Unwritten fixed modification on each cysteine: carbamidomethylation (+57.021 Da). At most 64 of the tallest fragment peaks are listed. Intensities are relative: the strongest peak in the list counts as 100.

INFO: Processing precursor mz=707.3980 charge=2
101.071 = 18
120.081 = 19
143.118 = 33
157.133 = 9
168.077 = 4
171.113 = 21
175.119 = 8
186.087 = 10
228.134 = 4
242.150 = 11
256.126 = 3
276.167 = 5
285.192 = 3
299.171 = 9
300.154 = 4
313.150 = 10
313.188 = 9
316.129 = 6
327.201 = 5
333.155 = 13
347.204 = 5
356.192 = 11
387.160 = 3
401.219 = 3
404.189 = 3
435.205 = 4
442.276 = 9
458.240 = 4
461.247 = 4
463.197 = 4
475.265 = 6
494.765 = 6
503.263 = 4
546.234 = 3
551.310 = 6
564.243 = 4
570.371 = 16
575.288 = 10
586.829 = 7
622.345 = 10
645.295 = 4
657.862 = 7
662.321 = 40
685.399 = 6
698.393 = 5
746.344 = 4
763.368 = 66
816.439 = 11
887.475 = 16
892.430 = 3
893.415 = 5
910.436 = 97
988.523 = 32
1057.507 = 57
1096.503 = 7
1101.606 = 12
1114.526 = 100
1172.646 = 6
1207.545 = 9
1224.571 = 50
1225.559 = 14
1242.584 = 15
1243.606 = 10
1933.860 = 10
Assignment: VAAALTAMDKPLGR (prob. 99%)
Precursor mass error: +0.3 ppm
Matched intensity: 26%
Backbone bonds with an ion: 11 of 13
Measured neutral mass: 1412.781 Da
Residues whose order the peaks leave open: P11-G13
Explained peaks: [(143.118, "a2+"), (988.523, "y9+"), (171.113, "b2+"), (887.475, "y8+"), (570.371, "y5+"), (1101.606, "y10+"), (816.439, "y7+"), (242.150, "b3+"), (622.345, "y12++"), (442.276, "y4+"), (313.188, "b4+"), (175.119, "y1+"), (657.862, "y13++"), (586.829, "y11++"), (1172.646, "y11+"), (494.765, "y9++"), (685.399, "y6+"), (551.310, "y10++"), (327.201, "AAAL internal"), (698.393, "precursor-H2O++"), (285.192, "a4+")]

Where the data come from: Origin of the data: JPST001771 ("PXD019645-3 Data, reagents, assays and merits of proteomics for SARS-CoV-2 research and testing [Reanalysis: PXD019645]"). Sample conditions: material: cells. The protease used was trypsin. Mass spectrometer used: Orbitrap Fusion Lumos.